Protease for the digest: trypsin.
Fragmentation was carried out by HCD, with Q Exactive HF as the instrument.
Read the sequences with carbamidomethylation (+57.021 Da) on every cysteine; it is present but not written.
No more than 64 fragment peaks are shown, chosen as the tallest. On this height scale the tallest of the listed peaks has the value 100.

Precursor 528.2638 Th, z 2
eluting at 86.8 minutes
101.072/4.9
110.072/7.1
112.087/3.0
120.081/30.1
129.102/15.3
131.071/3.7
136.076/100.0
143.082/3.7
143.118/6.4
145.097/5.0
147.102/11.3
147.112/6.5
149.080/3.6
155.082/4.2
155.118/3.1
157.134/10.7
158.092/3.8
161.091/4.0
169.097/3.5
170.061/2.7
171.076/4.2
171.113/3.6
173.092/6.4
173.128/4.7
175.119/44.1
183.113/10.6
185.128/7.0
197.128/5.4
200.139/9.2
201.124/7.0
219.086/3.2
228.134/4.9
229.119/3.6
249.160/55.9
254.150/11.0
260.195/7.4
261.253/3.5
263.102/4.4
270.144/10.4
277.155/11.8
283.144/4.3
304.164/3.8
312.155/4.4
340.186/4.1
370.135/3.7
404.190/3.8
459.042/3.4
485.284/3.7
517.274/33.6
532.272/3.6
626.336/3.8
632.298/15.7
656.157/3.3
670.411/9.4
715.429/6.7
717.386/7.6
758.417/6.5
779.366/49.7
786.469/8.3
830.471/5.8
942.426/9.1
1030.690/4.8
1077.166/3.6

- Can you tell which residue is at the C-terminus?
  R = arginine.

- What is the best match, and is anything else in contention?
  1. LYFDLNDR | 99%

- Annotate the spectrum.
  136.076 [Y immonium], 249.160 [a2], 779.366 [y6], 175.119 [y1], 517.274 [y4], 120.081 [F immonium], 632.298 [y5], 277.155 [b2], 200.139 [int. LN-CO], 942.426 [y7], 201.124 [int. DL-CO], 228.134 [int. LN], 263.102 [int. FD], 404.190 [y3], 158.092 [y1-NH3], 229.119 [int. DL], 112.087 [R-NH3 immonium]

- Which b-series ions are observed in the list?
  b2.

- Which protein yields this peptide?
  Dynein 14 kDa light chain, flagellar outer arm (Q39591), residues 47 to 54.

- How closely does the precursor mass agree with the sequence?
  Theory gives m/z 528.2615; the error is then +4.4 ppm.